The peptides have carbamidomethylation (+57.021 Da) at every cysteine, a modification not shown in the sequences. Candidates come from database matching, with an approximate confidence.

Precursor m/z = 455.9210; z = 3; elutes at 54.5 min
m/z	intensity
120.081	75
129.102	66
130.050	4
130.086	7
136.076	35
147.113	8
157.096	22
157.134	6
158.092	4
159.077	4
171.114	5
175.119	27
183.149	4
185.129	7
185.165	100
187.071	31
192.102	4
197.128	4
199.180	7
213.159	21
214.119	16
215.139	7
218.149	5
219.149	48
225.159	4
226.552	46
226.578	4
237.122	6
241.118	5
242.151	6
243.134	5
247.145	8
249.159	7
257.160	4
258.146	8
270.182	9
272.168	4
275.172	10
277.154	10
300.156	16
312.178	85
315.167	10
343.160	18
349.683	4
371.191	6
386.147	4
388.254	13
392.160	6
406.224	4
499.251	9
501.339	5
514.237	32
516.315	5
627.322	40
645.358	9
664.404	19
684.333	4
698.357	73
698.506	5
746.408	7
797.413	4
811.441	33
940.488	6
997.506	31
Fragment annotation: y1 +R 175.12; y2 +H 312.18; y4 +SD 514.24; y5 +I 627.32; y6 +A 698.36; y6++ 349.68; y7 +I 811.44; y7++ 406.22; y8 +E 940.49; y9 +G 997.51; y9++ 499.25; b2 +VI 213.16; b3 +G 270.18; y1-NH3 158.09; a2 185.17; internal GV-CO 129.10; internal GV 157.10; internal IA-CO 157.13; internal GE-CO 159.08; internal IG 171.11; internal IA 185.13; internal GE 187.07; internal GVG 214.12; internal EI-CO 215.14; internal EI 243.13; internal GEI 300.16; internal GVGE 343.16; internal GEIA 371.19
Peptide: VIGVGEIAISDHR (0.99)
Monoisotopic mass: 1364.7412 Da
Cleavages seen: 10 of 12
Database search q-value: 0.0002
Organism: Fervidobacterium changbaicum
Neutral mass: 1364.741 Da

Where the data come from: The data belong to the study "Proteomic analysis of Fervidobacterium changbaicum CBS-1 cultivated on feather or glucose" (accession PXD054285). This sample is of Fervidobacterium changbaicum origin. Sample details: strain: CBS-1; genome: CP026721. Enzymatic digestion was performed using trypsin. Acquired on Orbitrap Exploris 480.